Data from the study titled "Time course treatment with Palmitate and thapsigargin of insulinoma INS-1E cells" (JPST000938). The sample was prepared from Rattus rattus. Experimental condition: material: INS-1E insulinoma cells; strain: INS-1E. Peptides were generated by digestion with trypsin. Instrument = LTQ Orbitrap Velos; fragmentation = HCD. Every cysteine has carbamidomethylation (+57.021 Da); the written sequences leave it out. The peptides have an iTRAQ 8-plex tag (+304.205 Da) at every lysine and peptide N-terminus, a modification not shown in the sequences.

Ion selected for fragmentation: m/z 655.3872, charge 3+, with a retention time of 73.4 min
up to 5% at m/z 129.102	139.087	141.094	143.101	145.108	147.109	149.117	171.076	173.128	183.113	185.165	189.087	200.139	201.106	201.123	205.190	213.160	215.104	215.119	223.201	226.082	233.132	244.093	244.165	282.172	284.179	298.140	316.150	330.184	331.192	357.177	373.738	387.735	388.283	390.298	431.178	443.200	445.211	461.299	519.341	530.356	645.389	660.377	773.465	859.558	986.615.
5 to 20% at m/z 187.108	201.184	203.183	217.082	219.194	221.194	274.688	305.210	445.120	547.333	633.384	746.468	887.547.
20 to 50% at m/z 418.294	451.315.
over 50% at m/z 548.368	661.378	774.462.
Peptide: LENIIVTDVDPK, probability 99%
Chemical formula: C74[13C]14H150N20[15N]2O27
Theoretical neutral mass: 1963.1451 Da
Error: -2.7 ppm
Bonds covered: 8 of 11
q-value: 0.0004
From protein: Vacuolar protein sorting 13 homolog C (Vps13c, A0A8I5ZMR7)
Marked peaks:
173.128: int(VT-CO)
183.113: int(VT-H2O)
185.165: int(IV-CO)
187.108: int(DV-CO)
189.087: int(TD-CO)
201.123: int(VT)
213.160: int(IV)
215.104: int(DV)
217.082: int(TD)
226.082: int(EN-H2O)
244.093: int(EN)
274.688: y2++
298.140: int(VTD-H2O)
305.210: tag ion
316.150: int(VTD)
357.177: int(ENI)
390.298: a1
418.294: b1
431.178: int(TDVD)
451.315: y1
519.341: a2
530.356: y2-H2O
547.333: b2
548.368: y2
633.384: a3
645.389: y3-H2O
661.378: b3
746.468: a4
774.462: b4
859.558: a5
887.547: b5
986.615: b6